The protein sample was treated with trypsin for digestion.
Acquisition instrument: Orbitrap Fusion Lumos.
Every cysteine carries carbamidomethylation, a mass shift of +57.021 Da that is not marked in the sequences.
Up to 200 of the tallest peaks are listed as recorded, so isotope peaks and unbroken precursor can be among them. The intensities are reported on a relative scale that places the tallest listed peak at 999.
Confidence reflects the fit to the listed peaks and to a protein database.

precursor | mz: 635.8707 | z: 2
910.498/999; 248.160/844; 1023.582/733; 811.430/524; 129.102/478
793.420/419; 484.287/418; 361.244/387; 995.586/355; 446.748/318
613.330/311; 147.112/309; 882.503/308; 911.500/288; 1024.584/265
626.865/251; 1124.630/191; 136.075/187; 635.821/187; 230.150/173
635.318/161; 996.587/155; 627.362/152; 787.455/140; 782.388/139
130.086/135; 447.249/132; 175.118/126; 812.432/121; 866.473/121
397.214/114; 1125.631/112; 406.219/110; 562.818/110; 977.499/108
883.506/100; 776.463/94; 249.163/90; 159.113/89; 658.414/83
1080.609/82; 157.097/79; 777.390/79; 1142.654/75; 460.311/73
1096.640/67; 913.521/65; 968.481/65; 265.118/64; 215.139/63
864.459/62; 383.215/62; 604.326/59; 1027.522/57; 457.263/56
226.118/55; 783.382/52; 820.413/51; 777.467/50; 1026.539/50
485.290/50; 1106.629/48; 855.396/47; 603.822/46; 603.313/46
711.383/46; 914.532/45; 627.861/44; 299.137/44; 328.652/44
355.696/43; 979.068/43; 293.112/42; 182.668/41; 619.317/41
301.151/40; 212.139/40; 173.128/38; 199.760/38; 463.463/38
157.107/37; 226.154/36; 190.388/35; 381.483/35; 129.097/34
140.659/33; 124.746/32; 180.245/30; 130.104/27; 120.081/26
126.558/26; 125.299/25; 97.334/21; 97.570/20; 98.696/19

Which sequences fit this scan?
RIVDEPTVLTK
Confidence in the match: secure
Could also be: none

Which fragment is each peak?
129.102 → y1-H2O
130.086 → y1-NH3
130.104 → y1-H2O iso1
147.112 → y1
215.139 → internal-LT
230.150 → y2-H2O
248.160 → y2
249.163 → y2 iso1
355.696 → b6++
361.244 → y3
397.214 → b7-H2O++
406.219 → b7++
446.748 → b8-H2O++
447.249 → b8-H2O++ iso1
460.311 → y4
484.287 → b4
485.290 → b4 iso1
562.818 → b10++
613.330 → b5
626.865 → prec-H2O++
627.362 → prec-H2O++ iso1
627.861 → prec-H2O++ iso2
658.414 → y6
787.455 → y7
793.420 → b7-H2O
811.430 → b7
812.432 → b7 iso1
882.503 → a8
883.506 → a8 iso1
910.498 → b8
911.500 → b8 iso1
995.586 → a9
996.587 → a9 iso1
1023.582 → b9
1024.584 → b9 iso1
1096.640 → a10
1106.629 → b10-H2O
1124.630 → b10
1125.631 → b10 iso1

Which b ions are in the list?
b4, b5, b6, b7, b8, b9 and b10.

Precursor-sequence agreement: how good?
Calculation gives m/z 635.8719, hence an error of -1.9 ppm.